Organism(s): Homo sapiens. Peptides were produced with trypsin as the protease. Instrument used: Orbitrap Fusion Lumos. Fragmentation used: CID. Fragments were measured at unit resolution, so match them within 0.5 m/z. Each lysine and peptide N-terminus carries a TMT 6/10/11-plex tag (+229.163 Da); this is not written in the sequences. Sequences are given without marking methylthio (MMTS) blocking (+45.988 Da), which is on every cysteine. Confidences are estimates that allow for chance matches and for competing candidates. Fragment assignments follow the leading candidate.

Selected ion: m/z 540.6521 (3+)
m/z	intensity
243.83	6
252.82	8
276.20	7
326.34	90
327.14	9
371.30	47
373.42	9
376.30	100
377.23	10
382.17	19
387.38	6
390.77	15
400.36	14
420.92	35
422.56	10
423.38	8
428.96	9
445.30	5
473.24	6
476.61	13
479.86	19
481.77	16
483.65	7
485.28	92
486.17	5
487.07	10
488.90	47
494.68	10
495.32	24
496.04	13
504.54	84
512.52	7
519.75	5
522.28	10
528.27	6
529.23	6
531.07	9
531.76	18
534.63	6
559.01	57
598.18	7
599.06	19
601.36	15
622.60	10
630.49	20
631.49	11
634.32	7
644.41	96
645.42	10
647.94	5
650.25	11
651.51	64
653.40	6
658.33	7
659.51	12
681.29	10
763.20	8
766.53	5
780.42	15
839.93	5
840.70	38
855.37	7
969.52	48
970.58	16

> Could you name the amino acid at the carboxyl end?
K (lysine).

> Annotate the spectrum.
mz,ion
376.30,y1
504.54,y2
252.82,y2++
651.51,y3
326.34,y3++
780.42,y4
390.77,y4++
488.90,y6++
644.41,b4
371.30,b5++
840.70,b6
420.92,b6++
969.52,b7
485.28,b7++
559.01,b8++
476.61,b7-H2O++
377.23,y1 iso1
645.42,b4 iso1
970.58,b7 iso1

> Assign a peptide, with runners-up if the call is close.
SVDIPVEFQK
Chance of being right: 99%

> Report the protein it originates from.
Secretory carrier-associated membrane protein 1 (SCAMP1, O15126), residues 138 to 147.

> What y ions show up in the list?
y1, y2, y3, y4 and y6.

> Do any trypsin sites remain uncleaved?
There are none.